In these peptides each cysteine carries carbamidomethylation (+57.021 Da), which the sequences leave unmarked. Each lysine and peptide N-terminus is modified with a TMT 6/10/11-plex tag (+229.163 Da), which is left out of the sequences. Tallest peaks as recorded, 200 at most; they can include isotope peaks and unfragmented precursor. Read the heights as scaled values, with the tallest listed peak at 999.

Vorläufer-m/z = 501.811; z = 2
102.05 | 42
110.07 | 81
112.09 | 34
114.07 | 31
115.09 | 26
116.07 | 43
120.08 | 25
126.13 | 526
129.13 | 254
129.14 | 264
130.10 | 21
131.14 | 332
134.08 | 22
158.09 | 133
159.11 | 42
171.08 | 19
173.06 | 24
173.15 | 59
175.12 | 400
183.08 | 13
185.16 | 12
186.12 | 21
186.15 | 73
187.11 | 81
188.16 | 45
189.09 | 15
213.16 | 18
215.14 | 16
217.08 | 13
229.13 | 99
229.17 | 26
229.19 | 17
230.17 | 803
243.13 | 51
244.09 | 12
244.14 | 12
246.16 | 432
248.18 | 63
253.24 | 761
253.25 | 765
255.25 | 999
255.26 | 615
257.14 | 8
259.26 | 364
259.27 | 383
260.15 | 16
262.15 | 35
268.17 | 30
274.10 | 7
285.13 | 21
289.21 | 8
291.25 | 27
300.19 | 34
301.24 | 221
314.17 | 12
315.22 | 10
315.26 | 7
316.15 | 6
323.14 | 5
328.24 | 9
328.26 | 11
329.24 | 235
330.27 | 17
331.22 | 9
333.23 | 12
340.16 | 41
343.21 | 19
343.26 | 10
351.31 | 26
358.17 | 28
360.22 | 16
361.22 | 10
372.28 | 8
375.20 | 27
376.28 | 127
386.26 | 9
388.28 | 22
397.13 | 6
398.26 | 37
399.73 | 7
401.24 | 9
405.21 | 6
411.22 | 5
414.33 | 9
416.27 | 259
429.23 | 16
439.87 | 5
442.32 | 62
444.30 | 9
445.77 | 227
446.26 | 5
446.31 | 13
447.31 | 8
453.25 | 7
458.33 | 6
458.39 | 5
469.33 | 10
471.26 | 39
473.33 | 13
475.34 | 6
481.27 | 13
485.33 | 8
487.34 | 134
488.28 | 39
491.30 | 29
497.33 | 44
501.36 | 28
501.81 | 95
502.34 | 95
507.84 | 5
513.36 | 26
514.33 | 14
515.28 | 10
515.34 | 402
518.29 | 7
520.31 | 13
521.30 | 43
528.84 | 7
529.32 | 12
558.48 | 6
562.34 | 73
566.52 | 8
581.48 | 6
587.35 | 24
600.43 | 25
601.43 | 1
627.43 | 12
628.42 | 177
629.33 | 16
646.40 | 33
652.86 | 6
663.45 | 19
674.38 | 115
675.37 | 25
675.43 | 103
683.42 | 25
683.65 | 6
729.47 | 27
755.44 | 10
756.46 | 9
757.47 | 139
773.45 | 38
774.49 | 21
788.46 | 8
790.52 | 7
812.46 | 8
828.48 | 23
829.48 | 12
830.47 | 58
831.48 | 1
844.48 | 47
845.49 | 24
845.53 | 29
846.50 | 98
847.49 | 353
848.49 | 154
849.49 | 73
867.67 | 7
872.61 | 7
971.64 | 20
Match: VSVIEAR
How sure: 99%
Chemical formula: C41[13C]4H80N11[15N]O13
Theoretical neutral mass: 1001.6072 Da
Cleavages seen: 6 of 6
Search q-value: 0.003
Protein match: Ferritin (MGAL_10B013993, A0A8B6GD66)
Measured neutral mass: 1001.607 Da
Peak labels:
175.12: y1
246.16: y2
375.20: y3
488.28: y4
587.35: y5
674.38: y6
329.24: b1
416.27: b2
515.34: b3
628.42: b4
757.47: b5
158.09: y1-NH3
229.13: y2-NH3
358.17: y3-NH3
471.26: y4-NH3
398.26: b2-H2O
497.33: b3-H2O
301.24: a1
388.28: a2
487.34: a3
600.43: a4
729.47: a5
501.81: precursor^2
300.19: int SVI
314.17: int IEA
429.23: int SVIE
102.05: immonium E
112.09: immonium R-NH3
230.17: intact tag
126.13: tag reporter
129.13: tag reporter
129.14: tag reporter
131.14: tag reporter
601.43: a4 M+1

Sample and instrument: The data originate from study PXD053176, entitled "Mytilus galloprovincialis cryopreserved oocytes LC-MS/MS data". The specimen is from Mytilus galloprovincialis. Experimental condition: material: oocytes; multiplexed conditions: seawater control, DMSO 1.5 M, ethylene glycol 1.5 M, each cryoprotectant with flash freezing or monitored slow freezing; fraction: 4. The sample was digested using trypsin. The instrument in this experiment was LTQ Orbitrap Elite.